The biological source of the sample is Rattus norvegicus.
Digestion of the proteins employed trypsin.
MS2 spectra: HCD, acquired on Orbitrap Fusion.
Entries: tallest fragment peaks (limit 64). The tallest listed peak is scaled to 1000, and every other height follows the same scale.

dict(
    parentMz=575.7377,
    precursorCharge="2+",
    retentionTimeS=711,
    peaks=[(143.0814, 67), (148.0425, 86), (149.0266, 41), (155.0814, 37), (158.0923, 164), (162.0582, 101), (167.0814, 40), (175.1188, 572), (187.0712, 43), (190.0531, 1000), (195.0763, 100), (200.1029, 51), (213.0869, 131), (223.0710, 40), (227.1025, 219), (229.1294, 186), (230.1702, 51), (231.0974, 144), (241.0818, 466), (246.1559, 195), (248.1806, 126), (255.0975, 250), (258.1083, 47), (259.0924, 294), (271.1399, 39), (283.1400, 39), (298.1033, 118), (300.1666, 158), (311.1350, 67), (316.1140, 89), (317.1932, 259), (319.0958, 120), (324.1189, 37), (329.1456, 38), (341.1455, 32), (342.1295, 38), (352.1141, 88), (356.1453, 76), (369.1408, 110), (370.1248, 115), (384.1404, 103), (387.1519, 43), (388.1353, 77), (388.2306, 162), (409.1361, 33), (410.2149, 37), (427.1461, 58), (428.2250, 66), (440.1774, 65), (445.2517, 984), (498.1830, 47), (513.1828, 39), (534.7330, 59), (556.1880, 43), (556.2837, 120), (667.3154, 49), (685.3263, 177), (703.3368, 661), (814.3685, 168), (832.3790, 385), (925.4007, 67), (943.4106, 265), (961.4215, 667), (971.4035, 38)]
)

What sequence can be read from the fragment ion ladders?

The precursor has m/z 575.7377 and charge 2+, which gives a neutral mass of 1149.461 Da.

y series, reading in from the C-terminus, initial value water plus a proton (19.018):
y1 175.1188: +156.1010 = R
y2 246.1559: +71.0371 = A
y3 317.1932: +71.0373 = A
y4 388.2306: +71.0374 = A
y5 445.2517: +57.0211 = G
y7 703.3368: +258.0851 = a gap consistent with E + E
y8 832.3790: +129.0422 = E
y9 961.4215: +129.0425 = E
What remains between the final y ion and the whole peptide (MH+)? 189.05 = M(+15.99) with the terminal +42.01

We read the b series from the N-terminus, starting from a proton (1.007):
b1 190.0531: +189.0458 = M(+15.99) with the terminal +42.01
b2 319.0958: +129.0427 = E

So far the sequence reads [Acetyl]-M[Oxidation]EE(258.0851 Da)GAAAR, with masses in place of the unread parts.

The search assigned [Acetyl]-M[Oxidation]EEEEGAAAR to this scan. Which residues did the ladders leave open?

Gap 258.0851 -> EE (258.085)
The peptide's calculated mass is 1149.461 Da.

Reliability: secure, 99%
Fragment annotation: int AA = 143.0814, y1-NH3 = 158.0923, a1 = 162.0582, y1 = 175.1188, int EG = 187.0712, b1 = 190.0531, int GAA = 200.1029, y2-NH3 = 229.1294, int EE-CO = 231.0974, int EE-H2O = 241.0818, y2 = 246.1559, b2-CH4SO = 255.0975, int EGA = 258.1083, int EE = 259.0924, int GAAA = 271.1399, int EEG-H2O = 298.1033, y3-NH3 = 300.1666, int EEG = 316.1140, y3 = 317.1932, b2 = 319.0958, int EGAA = 329.1456, int EEE-H2O = 370.1248, b3-CH4SO = 384.1404, int EEGA = 387.1519, int EEE = 388.1353, y4 = 388.2306, y5-NH3 = 428.2250, y5 = 445.2517, b4-CH4SO = 513.1828, y6-H2O = 556.2837, y7-H2O = 685.3263, y7 = 703.3368, y8-H2O = 814.3685, y8 = 832.3790, y9-H2O = 943.4106, y9 = 961.4215